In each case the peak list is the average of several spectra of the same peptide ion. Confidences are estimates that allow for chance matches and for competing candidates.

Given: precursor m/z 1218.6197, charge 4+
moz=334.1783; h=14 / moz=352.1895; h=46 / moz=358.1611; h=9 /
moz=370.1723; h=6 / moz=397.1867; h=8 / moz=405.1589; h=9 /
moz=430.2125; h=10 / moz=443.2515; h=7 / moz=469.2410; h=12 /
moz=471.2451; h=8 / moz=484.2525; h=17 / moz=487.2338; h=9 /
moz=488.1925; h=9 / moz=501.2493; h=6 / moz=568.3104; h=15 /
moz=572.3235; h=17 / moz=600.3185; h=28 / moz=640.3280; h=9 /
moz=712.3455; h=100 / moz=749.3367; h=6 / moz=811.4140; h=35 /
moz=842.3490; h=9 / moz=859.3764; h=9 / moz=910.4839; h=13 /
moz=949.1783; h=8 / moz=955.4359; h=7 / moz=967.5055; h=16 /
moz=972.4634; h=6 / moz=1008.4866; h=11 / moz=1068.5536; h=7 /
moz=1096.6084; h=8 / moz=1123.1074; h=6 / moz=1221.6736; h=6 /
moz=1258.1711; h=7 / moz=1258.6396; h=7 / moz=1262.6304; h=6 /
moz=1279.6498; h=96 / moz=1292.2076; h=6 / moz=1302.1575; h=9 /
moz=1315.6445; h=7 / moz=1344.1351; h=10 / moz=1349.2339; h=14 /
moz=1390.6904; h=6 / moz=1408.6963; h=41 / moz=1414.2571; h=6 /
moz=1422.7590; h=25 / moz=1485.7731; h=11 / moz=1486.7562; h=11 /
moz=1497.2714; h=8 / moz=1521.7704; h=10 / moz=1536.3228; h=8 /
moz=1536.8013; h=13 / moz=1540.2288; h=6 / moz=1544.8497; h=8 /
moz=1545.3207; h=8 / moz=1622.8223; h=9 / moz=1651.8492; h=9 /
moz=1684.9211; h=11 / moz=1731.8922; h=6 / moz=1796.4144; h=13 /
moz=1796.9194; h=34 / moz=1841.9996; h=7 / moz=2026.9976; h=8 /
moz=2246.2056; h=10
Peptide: C[Carbamidomethyl]GIVGLPNVGKSTLFNALTKAGIEAAN[Deamidated]FPFC[Carbamidomethyl]TIEPNTGVVPMPDPR - uncertain; else C[Carbamidomethyl]GIVGLPN[Deamidated]VGKSTLFNALTKAGIEAANFPFC[Carbamidomethyl]TIEPNTGVVPMPDPR - outside chance; else C[Carbamidomethyl]GIVGLPNVGKSTLFN[Deamidated]ALTKAGIEAANFPFC[Carbamidomethyl]TIEPNTGVVPMPDPR - outside chance
The peaks do not settle the modification site.
Taxon: Escherichia coli
Annotation under the best match:
moz=334.1783; h=14; ann=none / moz=352.1895; h=46; ann=none / moz=358.1611; h=9; ann=none /
moz=370.1723; h=6; ann=y3-NH3 / moz=397.1867; h=8; ann=none / moz=405.1589; h=9; ann=internal PFC[Carbamidomethyl] /
moz=430.2125; h=10; ann=b4 / moz=443.2515; h=7; ann=none / moz=469.2410; h=12; ann=internal PNTGV /
moz=471.2451; h=8; ann=none / moz=484.2525; h=17; ann=y4 / moz=487.2338; h=9; ann=b5 /
moz=488.1925; h=9; ann=none / moz=501.2493; h=6; ann=none / moz=568.3104; h=15; ann=internal PNTGVV /
moz=572.3235; h=17; ann=a6 / moz=600.3185; h=28; ann=b6 / moz=640.3280; h=9; ann=y12^2+ /
moz=712.3455; h=100; ann=y6 / moz=749.3367; h=6; ann=none / moz=811.4140; h=35; ann=b8 /
moz=842.3490; h=9; ann=none / moz=859.3764; h=9; ann=none / moz=910.4839; h=13; ann=b9 /
moz=949.1783; h=8; ann=b28^3+ / moz=955.4359; h=7; ann=none / moz=967.5055; h=16; ann=b10 /
moz=972.4634; h=6; ann=none / moz=1008.4866; h=11; ann=none / moz=1068.5536; h=7; ann=y10 /
moz=1096.6084; h=8; ann=none / moz=1123.1074; h=6; ann=none / moz=1221.6736; h=6; ann=none /
moz=1258.1711; h=7; ann=none / moz=1258.6396; h=7; ann=none / moz=1262.6304; h=6; ann=y12-NH3 /
moz=1279.6498; h=96; ann=y12 / moz=1292.2076; h=6; ann=b26^2+ / moz=1302.1575; h=9; ann=none /
moz=1315.6445; h=7; ann=none / moz=1344.1351; h=10; ann=none / moz=1349.2339; h=14; ann=none /
moz=1390.6904; h=6; ann=y13-H2O / moz=1408.6963; h=41; ann=y13 / moz=1414.2571; h=6; ann=b28-H2O^2+ /
moz=1422.7590; h=25; ann=none / moz=1485.7731; h=11; ann=none / moz=1486.7562; h=11; ann=none /
moz=1497.2714; h=8; ann=none / moz=1521.7704; h=10; ann=y14 / moz=1536.3228; h=8; ann=none /
moz=1536.8013; h=13; ann=b30-NH3^2+ / moz=1540.2288; h=6; ann=none / moz=1544.8497; h=8; ann=none /
moz=1545.3207; h=8; ann=b30^2+ / moz=1622.8223; h=9; ann=y15 / moz=1651.8492; h=9; ann=none /
moz=1684.9211; h=11; ann=none / moz=1731.8922; h=6; ann=none / moz=1796.4144; h=13; ann=none /
moz=1796.9194; h=34; ann=b34^2+ / moz=1841.9996; h=7; ann=b18 / moz=2026.9976; h=8; ann=none /
moz=2246.2056; h=10; ann=none

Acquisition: Sample organism: Escherichia coli. The data were collected using HCD fragmentation.